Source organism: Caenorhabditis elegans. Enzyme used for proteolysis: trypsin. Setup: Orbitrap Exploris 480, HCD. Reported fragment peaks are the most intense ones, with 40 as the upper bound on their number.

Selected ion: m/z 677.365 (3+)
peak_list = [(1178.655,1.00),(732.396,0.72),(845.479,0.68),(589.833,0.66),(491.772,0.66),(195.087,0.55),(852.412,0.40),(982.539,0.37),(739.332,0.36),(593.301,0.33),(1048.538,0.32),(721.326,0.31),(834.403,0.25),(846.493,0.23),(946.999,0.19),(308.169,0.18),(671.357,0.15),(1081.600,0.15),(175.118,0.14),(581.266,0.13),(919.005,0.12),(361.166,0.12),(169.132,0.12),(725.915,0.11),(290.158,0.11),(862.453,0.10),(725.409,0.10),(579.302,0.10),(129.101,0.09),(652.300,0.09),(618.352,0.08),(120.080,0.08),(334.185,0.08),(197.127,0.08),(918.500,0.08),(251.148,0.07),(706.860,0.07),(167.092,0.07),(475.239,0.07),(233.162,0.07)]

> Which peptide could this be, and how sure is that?
HGIGTDASIPVHINTITQR
Posterior probability: 99%
Also possible: none in contention

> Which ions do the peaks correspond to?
{"175.118": "y1", "618.352": "y5", "732.396": "y6", "845.479": "y7", "982.539": "y8", "491.772": "y8(2+)", "1081.600": "y9", "1178.655": "y10", "589.833": "y10(2+)", "725.409": "y13(2+)", "918.500": "y17(2+)", "946.999": "y18(2+)", "195.087": "b2", "308.169": "b3", "581.266": "b6", "652.300": "b7", "739.332": "b8", "852.412": "b9", "475.239": "b10(2+)", "1048.538": "b11", "593.301": "b12(2+)", "706.860": "b14(2+)", "290.158": "b3-H2O", "721.326": "b8-H2O", "361.166": "b8-H2O(2+)", "834.403": "b9-H2O", "167.092": "a2", "671.357": "parent-H2O(3+)", "169.132": "int PV-CO", "197.127": "int PV", "251.148": "int HI", "334.185": "int PVH", "725.915": "y13(2+) isotope", "919.005": "y17(2+) isotope"}

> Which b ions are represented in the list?
b2, b3, b6, b7, b8, b9, b10, b11, b12 and b14.

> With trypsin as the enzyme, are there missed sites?
No missed sites.

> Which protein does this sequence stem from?
DNA topoisomerase (top-3b, H1UBJ9), residues 509 to 527.

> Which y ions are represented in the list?
y1, y5, y6, y7, y8, y9, y10, y13, y17 and y18.